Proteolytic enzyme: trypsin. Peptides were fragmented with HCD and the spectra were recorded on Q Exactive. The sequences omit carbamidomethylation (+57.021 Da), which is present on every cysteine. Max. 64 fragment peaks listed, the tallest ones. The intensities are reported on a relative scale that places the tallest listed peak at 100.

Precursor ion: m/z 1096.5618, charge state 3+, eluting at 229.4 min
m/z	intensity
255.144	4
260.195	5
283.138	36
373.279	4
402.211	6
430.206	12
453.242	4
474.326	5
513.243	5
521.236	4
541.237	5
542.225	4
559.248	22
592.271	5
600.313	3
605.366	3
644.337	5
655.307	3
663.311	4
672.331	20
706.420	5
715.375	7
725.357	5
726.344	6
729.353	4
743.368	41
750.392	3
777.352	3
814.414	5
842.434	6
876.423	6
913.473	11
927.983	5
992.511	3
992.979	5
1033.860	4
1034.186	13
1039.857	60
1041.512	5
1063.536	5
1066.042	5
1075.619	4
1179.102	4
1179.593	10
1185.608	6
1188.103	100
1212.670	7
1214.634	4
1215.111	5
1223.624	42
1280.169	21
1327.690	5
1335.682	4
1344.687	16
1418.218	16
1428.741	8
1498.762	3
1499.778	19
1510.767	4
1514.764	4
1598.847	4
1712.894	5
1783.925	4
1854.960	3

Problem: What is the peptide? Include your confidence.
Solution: VAPGQFELAPFFEAANVATDHQQLTMTILK (confidence 0.99)

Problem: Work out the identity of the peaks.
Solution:
260.195: y2
283.138: internal PGQ
373.279: y3
430.206: internal PGQF
453.242: b5
474.326: y4
521.236: internal PFFE
559.248: internal PGQFE
592.271: internal PFFEA
600.313: b6
605.366: y5
663.311: internal PFFEAA
672.331: internal PGQFEL
706.420: y6
729.353: b7
750.392: y13 2+
842.434: b8
913.473: b9
927.983: y17 2+
992.511: y18 2+
1039.857: y28 3+
1063.536: y29 3+
1066.042: y19 2+
1075.619: y9
1179.102: y21-H2O 2+
1179.593: y21-NH3 2+
1188.103: y21 2+
1212.670: y10
1215.111: y22-NH3 2+
1223.624: y22 2+
1280.169: y23 2+
1327.690: y11
1335.682: y24-H2O 2+
1344.687: y24 2+
1418.218: y25 2+
1428.741: y12
1499.778: y13
1510.767: y27 2+
1598.847: y14
1712.894: y15
1783.925: y16
1854.960: y17